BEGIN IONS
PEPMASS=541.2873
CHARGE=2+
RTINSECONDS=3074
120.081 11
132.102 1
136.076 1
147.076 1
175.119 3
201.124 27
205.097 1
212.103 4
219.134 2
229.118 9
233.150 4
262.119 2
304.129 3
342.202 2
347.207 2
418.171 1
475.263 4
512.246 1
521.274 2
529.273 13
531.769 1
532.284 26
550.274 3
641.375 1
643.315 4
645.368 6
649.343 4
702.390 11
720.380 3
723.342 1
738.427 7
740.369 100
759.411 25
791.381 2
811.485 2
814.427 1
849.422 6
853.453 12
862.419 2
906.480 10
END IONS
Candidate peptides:
* AHQNVVAETL (fairly high)
PTMs: none
Calculated monoisotopic mass: 1080.5564 Da
Mass error: +3.4 ppm
Bond coverage: 5 of 9
Interpreted peaks: 132.102 y1+, 233.150 y2+, 532.284 p-H2O++, 550.274 b5+, 649.343 b6+, 720.380 b7+, 849.422 b8+
Probable co-eluting peptide: DIIPNPQER (2+, m/z 541.29): 175.119 y1+, 229.118 b2+, 342.202 b3+, 529.273 y4+, 643.315 y5+, 740.369 y6+, 853.453 y7+

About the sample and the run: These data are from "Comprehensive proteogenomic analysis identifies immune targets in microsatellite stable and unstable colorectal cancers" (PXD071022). Species sampled: Homo sapiens. Sample conditions: material: primary tumor tissue (colon); clinical group: colorectal adenocarcinoma; extract: HLA class I peptides (W6/32 immunoprecipitation). Digestion enzyme: none used. The instrument used was Orbitrap Ascend.